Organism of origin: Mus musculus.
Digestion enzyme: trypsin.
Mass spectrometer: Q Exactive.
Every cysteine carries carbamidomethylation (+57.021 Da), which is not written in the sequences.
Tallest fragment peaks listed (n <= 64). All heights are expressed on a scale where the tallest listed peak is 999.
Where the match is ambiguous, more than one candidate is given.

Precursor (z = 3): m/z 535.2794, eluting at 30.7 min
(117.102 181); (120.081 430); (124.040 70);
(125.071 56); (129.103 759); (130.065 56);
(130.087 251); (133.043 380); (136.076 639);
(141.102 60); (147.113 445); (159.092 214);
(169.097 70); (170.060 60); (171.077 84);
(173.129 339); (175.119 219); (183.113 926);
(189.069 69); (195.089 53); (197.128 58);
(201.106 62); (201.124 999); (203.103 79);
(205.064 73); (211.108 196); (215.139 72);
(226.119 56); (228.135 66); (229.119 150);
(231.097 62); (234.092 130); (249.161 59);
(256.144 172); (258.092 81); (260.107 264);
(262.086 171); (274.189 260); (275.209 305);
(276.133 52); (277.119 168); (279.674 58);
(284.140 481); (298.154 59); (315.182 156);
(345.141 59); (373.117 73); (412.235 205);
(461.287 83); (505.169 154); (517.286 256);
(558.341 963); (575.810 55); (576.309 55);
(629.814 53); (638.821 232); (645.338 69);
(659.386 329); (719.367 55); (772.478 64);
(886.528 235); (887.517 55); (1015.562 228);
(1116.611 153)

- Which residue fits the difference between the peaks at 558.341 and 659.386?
  That is a gap of 101.045, so it matches threonine (T) (residue mass 101.048).

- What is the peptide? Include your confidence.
  EVVCTENLTPWKK [99%]

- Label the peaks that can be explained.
  a2 (201.124); y4 (558.341); y1-H2O (129.103); y1 (147.113); imm. C(cam) (133.043); y5 (659.386); y2 (275.209); y1-NH3 (130.087); y7 (886.528); y10++ (638.821); y8 (1015.562); imm. W (159.092); PWK internal (412.235); b2-H2O (211.108); CTEN internal (505.169); y9 (1116.611); b2 (229.119); y3 (461.287); y6 (772.478); TEN internal (345.141); y4++ (279.674); y10-H2O++ (629.814)

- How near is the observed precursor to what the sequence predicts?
  The calculated m/z equals 535.2765; accordingly, the error equals +5.5 ppm.